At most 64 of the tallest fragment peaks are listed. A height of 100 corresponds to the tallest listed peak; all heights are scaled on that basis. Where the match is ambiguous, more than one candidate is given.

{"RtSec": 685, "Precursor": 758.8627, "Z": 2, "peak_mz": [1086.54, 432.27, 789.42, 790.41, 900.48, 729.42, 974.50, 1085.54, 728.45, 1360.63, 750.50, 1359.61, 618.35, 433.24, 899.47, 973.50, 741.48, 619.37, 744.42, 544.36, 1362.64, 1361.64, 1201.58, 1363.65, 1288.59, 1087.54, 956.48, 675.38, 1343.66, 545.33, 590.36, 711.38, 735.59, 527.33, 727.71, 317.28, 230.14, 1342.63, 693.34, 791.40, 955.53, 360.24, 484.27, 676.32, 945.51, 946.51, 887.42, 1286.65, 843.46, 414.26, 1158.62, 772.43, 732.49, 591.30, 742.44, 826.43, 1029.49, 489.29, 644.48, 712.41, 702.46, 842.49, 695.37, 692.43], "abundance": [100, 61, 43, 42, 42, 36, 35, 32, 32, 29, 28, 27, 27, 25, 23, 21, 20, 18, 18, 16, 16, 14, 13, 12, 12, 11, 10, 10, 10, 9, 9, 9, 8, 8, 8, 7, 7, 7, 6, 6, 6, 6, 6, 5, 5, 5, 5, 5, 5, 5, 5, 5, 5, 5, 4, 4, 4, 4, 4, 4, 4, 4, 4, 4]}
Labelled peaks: 360.24 [y3], 544.36 [y5], 728.45 [y7], 842.49 [y8], 899.47 [y9], 1085.54 [y11], 317.28 [b1], 432.27 [b2], 489.29 [b3], 618.35 [b4], 675.38 [b5], 789.42 [b6], 973.50 [b8], 1342.63 [b12], 527.33 [y5-NH3], 711.38 [y7-NH3], 414.26 [b2-H2O], 772.43 [b6-NH3], 955.53 [b8-H2O], 956.48 [b8-NH3], 590.36 [a4], 945.51 [a8], 676.32 [b5+i], 712.41 [y7-NH3+i]
ID: [TMT6plex]-SDGEGNPSPSQGR - 99%
Modifications: a TMT 6/10/11-plex tag on the N-terminus
Calculated monoisotopic mass: 1515.7117 Da
Intensity explained: 37%
Bonds covered: 9 of 12
Taxon: Mus musculus
Residues the ladder does not order: P7-S8, P9-S10, Q11-G12

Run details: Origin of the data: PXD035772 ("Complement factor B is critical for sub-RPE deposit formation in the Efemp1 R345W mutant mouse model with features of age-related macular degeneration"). Organism of origin: Mus musculus. The digest was prepared with trypsin. Spectra were recorded on Orbitrap Fusion Lumos using CID fragmentation. Low-resolution MS/MS; allow 0.5 m/z on fragment masses.